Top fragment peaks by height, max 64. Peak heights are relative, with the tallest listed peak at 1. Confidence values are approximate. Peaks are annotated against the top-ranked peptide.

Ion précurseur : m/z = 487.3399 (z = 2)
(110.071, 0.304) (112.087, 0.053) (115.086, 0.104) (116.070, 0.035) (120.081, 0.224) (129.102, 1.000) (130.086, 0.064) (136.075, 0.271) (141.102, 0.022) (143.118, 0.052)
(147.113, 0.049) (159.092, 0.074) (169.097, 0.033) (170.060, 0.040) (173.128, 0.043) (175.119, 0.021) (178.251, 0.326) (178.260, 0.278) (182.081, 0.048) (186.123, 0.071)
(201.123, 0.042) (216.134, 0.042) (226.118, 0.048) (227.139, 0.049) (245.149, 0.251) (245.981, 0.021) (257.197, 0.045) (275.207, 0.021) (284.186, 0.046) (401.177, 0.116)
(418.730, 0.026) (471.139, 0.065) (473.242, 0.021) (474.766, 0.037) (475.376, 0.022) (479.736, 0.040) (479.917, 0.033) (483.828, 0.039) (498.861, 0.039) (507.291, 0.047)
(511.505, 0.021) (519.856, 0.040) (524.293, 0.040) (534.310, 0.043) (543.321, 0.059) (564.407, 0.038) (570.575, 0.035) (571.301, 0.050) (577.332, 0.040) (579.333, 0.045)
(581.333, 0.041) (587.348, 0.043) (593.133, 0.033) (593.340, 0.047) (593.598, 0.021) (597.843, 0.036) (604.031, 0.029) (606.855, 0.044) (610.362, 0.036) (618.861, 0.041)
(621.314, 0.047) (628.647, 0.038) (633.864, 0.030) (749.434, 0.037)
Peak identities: -
Best hit: none found
Precursor neutral mass: 972.665 Da

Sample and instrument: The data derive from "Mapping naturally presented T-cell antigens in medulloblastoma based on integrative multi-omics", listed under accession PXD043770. Sample: Homo sapiens. Sample details: material: brain tumor tissue; clinical group: medulloblastoma; extract: HLA class II immunoprecipitation (Tü39 and L243). Prep note: protease digestion skipped. Acquisition details: instrument Orbitrap Fusion Lumos, fragmentation HCD.